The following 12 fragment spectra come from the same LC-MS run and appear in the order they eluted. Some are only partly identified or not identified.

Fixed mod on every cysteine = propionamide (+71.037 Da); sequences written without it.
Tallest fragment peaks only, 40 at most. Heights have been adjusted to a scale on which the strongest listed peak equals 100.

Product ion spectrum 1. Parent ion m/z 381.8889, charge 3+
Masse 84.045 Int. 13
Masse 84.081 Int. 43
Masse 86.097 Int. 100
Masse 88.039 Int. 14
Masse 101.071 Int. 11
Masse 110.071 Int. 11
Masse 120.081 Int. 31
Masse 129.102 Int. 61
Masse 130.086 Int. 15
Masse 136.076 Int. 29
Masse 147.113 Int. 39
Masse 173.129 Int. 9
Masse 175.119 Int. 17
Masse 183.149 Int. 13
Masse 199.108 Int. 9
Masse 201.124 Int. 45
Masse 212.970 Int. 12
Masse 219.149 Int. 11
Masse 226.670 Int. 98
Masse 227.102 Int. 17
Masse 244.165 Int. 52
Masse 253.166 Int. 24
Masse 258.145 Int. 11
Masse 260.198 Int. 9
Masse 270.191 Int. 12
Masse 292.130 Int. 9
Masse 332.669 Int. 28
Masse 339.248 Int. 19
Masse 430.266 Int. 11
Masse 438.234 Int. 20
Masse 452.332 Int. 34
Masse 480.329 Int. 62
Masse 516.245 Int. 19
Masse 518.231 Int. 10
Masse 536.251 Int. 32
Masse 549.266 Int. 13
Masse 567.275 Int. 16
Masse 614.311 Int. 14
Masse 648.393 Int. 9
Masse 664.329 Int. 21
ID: IRPIPEYQK
ID confidence: high
Other candidates: none close
Modified residues: none
Bond coverage: 5 of 8
Neutral mass: 1142.645 Da
Marked peaks: E-H2O immonium at 84.045 | K-NH3 immonium at 84.081 | L/I immonium at 86.097 | Q immonium at 101.071 | y1-H2O at 129.102 | y1-NH3 at 130.086 | Y immonium at 136.076 | y1 at 147.113 | b3-H2O^2+ at 175.119 | int. PE-CO at 199.108 | int. PE at 227.102 | b2-NH3 at 253.166 | y2-NH3 at 258.145 | b2 at 270.191 | int. YQ at 292.130 | y5^2+ at 332.669 | a3 at 339.248 | y3 at 438.234 | a4 at 452.332 | b4 at 480.329 | y4-H2O at 549.266 | y4 at 567.275 | y5 at 664.329

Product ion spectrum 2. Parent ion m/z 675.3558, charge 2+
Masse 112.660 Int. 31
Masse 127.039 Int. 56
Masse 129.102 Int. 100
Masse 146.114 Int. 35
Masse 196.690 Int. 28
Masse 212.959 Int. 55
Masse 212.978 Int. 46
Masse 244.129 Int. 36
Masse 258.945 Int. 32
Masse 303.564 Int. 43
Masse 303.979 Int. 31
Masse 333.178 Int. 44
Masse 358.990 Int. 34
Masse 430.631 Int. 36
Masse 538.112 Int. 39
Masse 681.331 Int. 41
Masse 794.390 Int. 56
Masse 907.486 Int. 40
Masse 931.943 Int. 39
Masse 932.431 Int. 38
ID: KDAQILYNAGEK
ID confidence: fairly high
Other candidates: none close
Modified residues: none
Bond coverage: 5 of 11
Neutral mass: 1348.697 Da
Marked peaks: y1-H2O at 129.102 | b2 at 244.129 | y3 at 333.178 | y6 at 681.331 | y7 at 794.390 | y8 at 907.486

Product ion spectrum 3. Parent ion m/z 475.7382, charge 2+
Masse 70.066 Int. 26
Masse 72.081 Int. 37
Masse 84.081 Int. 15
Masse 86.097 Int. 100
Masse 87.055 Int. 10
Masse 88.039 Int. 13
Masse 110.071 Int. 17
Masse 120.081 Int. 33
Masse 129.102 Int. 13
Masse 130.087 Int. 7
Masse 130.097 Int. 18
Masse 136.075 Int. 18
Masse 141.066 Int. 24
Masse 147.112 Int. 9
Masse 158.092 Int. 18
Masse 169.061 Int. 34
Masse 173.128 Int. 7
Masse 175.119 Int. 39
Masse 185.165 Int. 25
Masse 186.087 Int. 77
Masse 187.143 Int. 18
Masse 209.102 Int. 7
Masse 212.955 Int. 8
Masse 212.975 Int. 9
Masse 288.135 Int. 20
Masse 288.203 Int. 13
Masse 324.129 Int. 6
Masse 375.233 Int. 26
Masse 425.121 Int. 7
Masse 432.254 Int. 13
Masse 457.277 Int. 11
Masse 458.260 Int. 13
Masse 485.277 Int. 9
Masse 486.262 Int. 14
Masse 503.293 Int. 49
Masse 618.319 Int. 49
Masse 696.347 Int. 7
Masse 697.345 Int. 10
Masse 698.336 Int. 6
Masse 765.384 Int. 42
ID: ANFDQSLR
ID confidence: high
Other candidates: none close
Modified residues: none
Bond coverage: 6 of 7
Neutral mass: 949.462 Da
Marked peaks: L/I immonium at 86.097 | N immonium at 87.055 | D immonium at 88.039 | F immonium at 120.081 | a2 at 158.092 | b2-NH3 at 169.061 | y1 at 175.119 | b2 at 186.087 | y2 at 288.203 | y3 at 375.233 | y4-H2O at 485.277 | y4-NH3 at 486.262 | y4 at 503.293 | y5 at 618.319 | y6 at 765.384

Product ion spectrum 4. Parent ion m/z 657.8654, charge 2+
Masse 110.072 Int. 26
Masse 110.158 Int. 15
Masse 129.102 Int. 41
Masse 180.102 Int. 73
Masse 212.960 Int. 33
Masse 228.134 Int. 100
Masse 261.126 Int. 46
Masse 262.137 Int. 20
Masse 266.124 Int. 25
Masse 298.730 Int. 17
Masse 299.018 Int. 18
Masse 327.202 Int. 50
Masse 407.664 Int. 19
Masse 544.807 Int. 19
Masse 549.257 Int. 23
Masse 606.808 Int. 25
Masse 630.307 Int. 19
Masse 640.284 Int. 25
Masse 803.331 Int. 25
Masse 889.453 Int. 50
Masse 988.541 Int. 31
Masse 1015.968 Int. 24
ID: LNVVEQEKIDK
ID confidence: fairly high
Other candidates: none close
Modified residues: none
Bond coverage: 4 of 10
Neutral mass: 1313.716 Da
Marked peaks: y1-H2O at 129.102 | b2 at 228.134 | y2 at 262.137 | b3 at 327.202 | y7 at 889.453 | y8 at 988.541

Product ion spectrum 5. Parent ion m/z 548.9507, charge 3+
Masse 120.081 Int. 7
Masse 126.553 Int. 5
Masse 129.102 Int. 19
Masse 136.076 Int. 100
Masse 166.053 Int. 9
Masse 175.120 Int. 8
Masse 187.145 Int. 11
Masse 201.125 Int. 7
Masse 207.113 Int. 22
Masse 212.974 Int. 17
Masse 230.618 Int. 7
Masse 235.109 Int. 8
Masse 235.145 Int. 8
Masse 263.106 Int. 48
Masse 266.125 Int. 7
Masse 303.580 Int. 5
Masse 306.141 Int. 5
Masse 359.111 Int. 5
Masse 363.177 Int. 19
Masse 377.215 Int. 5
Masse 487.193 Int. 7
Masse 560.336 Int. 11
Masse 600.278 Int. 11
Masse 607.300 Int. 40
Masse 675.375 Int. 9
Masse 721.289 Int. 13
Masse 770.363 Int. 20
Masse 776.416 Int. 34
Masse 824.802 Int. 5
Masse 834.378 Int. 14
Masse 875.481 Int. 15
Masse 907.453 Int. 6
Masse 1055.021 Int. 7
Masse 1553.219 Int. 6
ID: HAGPPFYVTDGEVKK
ID confidence: high
Other candidates: none close
Modified residues: none
Bond coverage: 8 of 14
Neutral mass: 1643.830 Da
Marked peaks: F immonium at 120.081 | y1-H2O at 129.102 | Y immonium at 136.076 | int. VT at 201.125 | b5^2+ at 230.618 | b3 at 266.125 | b4 at 363.177 | y5 at 560.336 | b6 at 607.300 | y6 at 675.375 | b7 at 770.363 | y7 at 776.416 | y8 at 875.481

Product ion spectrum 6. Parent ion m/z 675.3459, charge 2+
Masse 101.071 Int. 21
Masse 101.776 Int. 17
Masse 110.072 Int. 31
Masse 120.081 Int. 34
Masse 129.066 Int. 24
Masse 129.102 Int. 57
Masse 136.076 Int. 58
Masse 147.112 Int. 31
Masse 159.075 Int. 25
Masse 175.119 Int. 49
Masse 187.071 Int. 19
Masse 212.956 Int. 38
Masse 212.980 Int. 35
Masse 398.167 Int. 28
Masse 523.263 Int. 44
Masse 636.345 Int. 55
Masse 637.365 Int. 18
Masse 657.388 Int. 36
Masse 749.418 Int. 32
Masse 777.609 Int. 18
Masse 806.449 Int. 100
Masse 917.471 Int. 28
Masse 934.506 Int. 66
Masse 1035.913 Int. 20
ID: AGTGEQGLLNAYR
ID confidence: high
Other candidates: none close
Modified residues: none
Bond coverage: 7 of 12
Neutral mass: 1348.677 Da
Marked peaks: a2 at 101.071 | b2 at 129.066 | Y immonium at 136.076 | int. GT at 159.075 | y1 at 175.119 | int. GE at 187.071 | b5-H2O at 398.167 | y4 at 523.263 | y5 at 636.345 | y6 at 749.418 | y7 at 806.449 | y8-NH3 at 917.471 | y8 at 934.506

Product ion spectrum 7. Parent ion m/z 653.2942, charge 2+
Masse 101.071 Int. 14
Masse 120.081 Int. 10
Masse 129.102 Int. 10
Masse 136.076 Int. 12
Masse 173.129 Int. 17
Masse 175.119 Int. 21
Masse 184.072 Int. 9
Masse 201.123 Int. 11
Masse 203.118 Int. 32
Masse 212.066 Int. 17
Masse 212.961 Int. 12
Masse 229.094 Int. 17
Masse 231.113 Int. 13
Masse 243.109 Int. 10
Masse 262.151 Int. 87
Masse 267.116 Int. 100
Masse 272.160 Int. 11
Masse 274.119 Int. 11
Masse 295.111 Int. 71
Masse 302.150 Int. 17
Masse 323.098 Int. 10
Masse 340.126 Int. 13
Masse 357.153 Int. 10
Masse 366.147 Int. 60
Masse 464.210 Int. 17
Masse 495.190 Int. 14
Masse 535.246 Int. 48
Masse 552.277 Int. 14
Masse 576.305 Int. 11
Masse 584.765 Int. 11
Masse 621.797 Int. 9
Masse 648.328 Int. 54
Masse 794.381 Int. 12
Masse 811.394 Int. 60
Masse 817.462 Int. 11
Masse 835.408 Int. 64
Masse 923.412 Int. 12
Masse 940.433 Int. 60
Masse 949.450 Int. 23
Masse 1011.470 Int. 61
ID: M[+15.9949]FAEYLASDSR
ID confidence: high
Other candidates: none close
Modified residues: oxidation on M1
Bond coverage: 8 of 10
Neutral mass: 1304.574 Da
Marked peaks: F immonium at 120.081 | Y immonium at 136.076 | y1 at 175.119 | b2-CH4SO at 231.113 | y2 at 262.151 | a2 at 267.116 | int. LAS at 272.160 | b2 at 295.111 | b3-CH4SO at 302.150 | b3 at 366.147 | y4 at 464.210 | b4 at 495.190 | y5 at 535.246 | y6 at 648.328 | y7 at 811.394 | y8-NH3 at 923.412 | y8 at 940.433 | y9 at 1011.470

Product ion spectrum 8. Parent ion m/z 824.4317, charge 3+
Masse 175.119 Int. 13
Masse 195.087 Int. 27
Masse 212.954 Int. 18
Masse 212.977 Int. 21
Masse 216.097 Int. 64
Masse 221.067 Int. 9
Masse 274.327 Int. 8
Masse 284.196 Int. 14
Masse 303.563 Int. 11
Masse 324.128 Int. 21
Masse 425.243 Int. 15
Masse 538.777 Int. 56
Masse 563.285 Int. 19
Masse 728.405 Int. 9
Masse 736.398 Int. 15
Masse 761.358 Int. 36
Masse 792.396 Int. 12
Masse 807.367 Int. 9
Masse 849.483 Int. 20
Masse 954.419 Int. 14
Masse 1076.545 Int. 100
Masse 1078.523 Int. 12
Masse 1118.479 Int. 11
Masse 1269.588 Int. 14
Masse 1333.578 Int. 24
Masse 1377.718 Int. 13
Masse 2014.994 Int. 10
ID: GHEVTVLISSASTIPNSSKPSTMK
ID confidence: fairly high
Other candidates: none close
Modified residues: none
Bond coverage: 7 of 23
Neutral mass: 2470.273 Da
Marked peaks: b2 at 195.087 | b3 at 324.128 | b8^2+ at 425.243 | y10^2+ at 538.777 | y5 at 563.285 | b7 at 736.398 | b8 at 849.483 | y10 at 1076.545 | y13 at 1377.718

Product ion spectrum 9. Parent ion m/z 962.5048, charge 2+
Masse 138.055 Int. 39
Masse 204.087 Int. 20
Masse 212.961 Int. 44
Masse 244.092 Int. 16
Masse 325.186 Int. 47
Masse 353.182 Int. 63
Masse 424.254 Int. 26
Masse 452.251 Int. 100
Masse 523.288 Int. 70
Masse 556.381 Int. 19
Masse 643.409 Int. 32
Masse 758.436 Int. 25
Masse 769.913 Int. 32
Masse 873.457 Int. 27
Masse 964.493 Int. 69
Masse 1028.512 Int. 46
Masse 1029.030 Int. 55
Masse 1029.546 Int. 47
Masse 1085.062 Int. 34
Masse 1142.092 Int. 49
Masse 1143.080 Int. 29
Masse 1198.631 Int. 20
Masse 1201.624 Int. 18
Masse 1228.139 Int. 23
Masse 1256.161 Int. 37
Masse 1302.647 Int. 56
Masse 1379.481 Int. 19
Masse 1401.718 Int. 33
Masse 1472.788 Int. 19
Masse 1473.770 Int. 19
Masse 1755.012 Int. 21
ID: TPRQNAIYCLAVASAFK
ID confidence: low
Other candidates: none close
Neutral mass: 1922.995 Da
Marked peaks: y4 at 452.251 | y5 at 523.288 | b11 at 1302.647 | b12 at 1401.718 | b13 at 1472.788

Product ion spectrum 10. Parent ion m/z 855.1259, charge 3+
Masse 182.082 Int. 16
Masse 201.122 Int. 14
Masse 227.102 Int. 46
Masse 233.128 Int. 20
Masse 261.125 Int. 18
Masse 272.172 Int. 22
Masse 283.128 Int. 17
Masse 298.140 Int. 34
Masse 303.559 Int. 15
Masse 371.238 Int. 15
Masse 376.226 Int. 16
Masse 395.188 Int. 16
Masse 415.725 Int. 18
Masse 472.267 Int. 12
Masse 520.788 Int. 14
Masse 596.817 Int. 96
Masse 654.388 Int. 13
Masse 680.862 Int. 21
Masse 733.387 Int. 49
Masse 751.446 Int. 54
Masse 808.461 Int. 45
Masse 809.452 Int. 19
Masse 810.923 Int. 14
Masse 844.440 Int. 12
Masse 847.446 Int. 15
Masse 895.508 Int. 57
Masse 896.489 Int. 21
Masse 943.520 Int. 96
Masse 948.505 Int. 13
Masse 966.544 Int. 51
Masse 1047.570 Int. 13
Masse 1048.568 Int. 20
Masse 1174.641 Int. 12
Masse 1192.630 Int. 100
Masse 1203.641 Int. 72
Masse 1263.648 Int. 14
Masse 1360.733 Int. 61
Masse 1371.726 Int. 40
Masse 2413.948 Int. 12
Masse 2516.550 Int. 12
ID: VPEPAPAAPLPYPAPEASGPPSVVPR
ID confidence: fairly high
Other candidates: none close
Modified residues: none
Bond coverage: 12 of 25
Neutral mass: 2562.356 Da
Marked peaks: int. PE at 227.102 | int. PY-CO at 233.128 | int. PY at 261.125 | y2 at 272.172 | int. EPA at 298.140 | y3 at 371.238 | y7^2+ at 376.226 | y12^2+ at 596.817 | y6 at 654.388 | y14^2+ at 680.862 | b8 at 733.387 | y7 at 751.446 | y8 at 808.461 | y16^2+ at 810.923 | y9 at 895.508 | b10 at 943.520 | y10 at 966.544 | y12 at 1192.630 | b12 at 1203.641 | y13 at 1263.648 | y14 at 1360.733 | b14 at 1371.726

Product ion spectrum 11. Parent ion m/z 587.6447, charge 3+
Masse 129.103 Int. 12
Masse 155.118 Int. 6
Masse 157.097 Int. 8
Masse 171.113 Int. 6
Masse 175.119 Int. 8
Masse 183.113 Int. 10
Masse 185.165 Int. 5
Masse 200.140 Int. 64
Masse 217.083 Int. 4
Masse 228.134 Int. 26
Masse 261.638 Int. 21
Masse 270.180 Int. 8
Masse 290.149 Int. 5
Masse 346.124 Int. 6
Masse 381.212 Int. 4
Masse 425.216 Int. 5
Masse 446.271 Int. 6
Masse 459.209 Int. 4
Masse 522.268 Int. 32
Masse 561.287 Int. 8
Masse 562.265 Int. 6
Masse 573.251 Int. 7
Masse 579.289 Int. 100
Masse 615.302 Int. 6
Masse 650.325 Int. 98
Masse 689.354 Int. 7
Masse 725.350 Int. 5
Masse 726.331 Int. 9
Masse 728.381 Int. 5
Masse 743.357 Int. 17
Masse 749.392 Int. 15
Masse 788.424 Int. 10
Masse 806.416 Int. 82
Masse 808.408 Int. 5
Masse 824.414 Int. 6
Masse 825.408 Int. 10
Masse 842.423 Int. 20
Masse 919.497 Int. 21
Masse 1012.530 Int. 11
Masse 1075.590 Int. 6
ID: NITDELGVLGVAGPYSR
ID confidence: high
Other candidates: none close
Modified residues: none
Bond coverage: 12 of 16
Neutral mass: 1759.912 Da
Marked peaks: int. GV-CO at 129.103 | int. GV at 157.097 | int. LG at 171.113 | y1 at 175.119 | a2 at 200.140 | int. TD at 217.083 | b2 at 228.134 | y4^2+ at 261.638 | int. LGV at 270.180 | y5^2+ at 290.149 | int. TDE at 346.124 | y3 at 425.216 | int. ITDE at 459.209 | y4 at 522.268 | y5-NH3 at 562.265 | b5 at 573.251 | y5 at 579.289 | y6 at 650.325 | b7-H2O at 725.350 | b7-NH3 at 726.331 | b7 at 743.357 | y7 at 749.392 | y8 at 806.416 | b8-H2O at 824.414 | b8 at 842.423 | y9 at 919.497 | b10 at 1012.530 | y11 at 1075.590

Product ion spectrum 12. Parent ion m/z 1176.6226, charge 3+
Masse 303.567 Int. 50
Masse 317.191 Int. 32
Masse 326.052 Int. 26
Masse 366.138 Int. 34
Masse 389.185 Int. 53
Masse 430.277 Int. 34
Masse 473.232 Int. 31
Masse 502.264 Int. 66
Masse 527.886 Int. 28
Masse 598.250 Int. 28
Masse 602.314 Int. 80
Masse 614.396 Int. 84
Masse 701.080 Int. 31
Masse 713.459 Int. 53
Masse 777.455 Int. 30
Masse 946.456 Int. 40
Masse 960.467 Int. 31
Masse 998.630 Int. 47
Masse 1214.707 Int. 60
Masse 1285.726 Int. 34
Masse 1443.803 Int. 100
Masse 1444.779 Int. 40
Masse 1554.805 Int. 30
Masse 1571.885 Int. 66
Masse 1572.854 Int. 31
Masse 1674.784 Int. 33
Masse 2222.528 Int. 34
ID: M[+15.9949]LQLPEAFLAGEAGEGGGVIQGTASEATLVALLAAR
ID confidence: fairly high
Other candidates: none close
Modified residues: oxidation on M1
Bond coverage: 12 of 35
Neutral mass: 3526.846 Da
Marked peaks: y3 at 317.191 | b3 at 389.185 | y4 at 430.277 | b4 at 502.264 | y6 at 614.396 | y7 at 713.459 | b8 at 946.456 | y10 at 998.630 | y12 at 1214.707 | y13 at 1285.726 | y15 at 1443.803 | y16 at 1571.885

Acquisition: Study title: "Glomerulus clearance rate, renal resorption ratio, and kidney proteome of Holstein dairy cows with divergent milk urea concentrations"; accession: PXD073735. Taxon: Bos taurus. Experimental condition: strain: German Holstein; material: kidney cortex and medulla; medium: total mixed ration, 15% crude protein. enzyme=trypsin. Instrument = Q Exactive HF.